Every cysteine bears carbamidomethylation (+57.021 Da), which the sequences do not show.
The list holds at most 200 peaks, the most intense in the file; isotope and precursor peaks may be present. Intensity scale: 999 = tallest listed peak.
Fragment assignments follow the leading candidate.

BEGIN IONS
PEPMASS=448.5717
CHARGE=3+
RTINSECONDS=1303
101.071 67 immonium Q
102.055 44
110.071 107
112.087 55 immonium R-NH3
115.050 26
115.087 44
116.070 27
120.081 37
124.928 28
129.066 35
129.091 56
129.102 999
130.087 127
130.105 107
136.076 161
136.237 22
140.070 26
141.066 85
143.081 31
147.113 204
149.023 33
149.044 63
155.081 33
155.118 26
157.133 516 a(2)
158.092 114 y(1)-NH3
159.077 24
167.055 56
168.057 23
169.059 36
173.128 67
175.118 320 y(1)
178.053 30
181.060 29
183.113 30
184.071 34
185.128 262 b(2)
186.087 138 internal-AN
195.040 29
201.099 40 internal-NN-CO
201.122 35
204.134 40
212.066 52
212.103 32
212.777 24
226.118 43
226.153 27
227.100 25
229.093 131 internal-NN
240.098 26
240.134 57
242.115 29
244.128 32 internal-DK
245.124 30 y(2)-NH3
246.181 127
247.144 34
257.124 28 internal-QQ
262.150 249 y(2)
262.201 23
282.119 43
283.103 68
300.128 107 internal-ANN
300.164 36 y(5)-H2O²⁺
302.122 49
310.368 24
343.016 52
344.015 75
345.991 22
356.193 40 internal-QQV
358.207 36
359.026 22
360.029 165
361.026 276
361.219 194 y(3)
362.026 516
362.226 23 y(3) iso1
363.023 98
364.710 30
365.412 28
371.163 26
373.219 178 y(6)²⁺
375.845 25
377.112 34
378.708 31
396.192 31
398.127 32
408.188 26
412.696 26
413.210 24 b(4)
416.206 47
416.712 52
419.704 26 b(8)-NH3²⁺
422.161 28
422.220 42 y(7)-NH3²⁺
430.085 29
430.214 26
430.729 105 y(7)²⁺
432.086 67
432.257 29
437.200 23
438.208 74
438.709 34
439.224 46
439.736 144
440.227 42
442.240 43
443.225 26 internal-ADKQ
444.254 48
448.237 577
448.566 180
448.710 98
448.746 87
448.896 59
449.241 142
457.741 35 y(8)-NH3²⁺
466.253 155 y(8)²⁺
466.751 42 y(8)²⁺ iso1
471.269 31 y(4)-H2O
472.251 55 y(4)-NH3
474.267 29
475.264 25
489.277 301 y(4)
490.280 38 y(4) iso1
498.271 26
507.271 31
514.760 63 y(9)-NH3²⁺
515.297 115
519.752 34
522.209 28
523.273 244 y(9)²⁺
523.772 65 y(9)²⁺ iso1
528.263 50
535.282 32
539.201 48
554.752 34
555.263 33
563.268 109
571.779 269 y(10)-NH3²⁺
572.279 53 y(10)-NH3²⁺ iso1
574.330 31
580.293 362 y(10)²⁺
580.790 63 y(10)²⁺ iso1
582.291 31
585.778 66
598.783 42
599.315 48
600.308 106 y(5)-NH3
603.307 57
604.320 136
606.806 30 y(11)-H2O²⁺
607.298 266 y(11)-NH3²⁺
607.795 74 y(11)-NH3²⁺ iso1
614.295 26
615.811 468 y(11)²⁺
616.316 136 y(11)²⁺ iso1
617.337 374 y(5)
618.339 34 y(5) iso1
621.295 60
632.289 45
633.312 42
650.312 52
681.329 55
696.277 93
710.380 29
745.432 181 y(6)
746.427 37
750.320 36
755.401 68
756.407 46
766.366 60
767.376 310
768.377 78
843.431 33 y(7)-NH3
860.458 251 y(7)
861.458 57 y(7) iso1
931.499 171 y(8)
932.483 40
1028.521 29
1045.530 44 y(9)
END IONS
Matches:
#1 LANNADKQQVSR (99%)
Molecular formula: C54H94N20O20
Theoretical neutral mass: 1342.6953 Da
Bond coverage: 11 of 11
Protein: Transmembrane and coiled-coil domains protein 2 (Tmcc2, Q80W04)
Organism: Mus musculus
Observed mass: 1342.693 Da
Order taken from the database: none

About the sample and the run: Material from Mus musculus was analysed. Conditions of this sample: genotype: wild type; material: spleen; extract: integral membrane fraction (carbonate-extracted); time: adult. The protease here was trypsin.